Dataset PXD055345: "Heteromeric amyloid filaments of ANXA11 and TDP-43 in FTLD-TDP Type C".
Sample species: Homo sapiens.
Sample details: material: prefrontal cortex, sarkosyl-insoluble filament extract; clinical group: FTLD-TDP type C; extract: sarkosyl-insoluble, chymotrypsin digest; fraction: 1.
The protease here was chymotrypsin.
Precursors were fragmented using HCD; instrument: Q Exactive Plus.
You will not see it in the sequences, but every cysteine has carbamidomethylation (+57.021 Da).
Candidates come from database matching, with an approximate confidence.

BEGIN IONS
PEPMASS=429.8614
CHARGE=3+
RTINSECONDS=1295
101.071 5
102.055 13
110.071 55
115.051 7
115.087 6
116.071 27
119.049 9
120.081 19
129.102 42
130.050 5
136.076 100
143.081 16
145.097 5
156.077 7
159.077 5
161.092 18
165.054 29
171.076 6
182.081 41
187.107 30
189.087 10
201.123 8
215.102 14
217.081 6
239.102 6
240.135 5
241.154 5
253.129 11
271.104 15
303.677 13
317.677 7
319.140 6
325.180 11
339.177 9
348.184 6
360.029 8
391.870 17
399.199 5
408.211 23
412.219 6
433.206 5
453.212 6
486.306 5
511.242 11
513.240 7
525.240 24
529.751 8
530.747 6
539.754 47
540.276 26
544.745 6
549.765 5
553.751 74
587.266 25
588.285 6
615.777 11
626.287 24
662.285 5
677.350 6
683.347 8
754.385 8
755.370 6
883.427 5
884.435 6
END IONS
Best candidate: GGN(+0.98)RFESRSGGY
How sure: 90%
Modifications: deamidation on N3
Molecular formula: C53H78N18O20
Organism: Homo sapiens
Neutral mass: 1286.562 Da
Explained peaks: imm. Y (136.08) | b11^2+ (553.75) | y1 (182.08) | y10^2+ (587.27) | y6 (626.29) | b10^2+ (525.24) | imm. F (120.08) | imm. E (102.06) | y11^2+ (615.78) | y9^2+ (529.75) | b2 (115.05) | y2 (239.10) | b11-H2O^2+ (544.75) | b8^2+ (453.21) | b6 (662.29)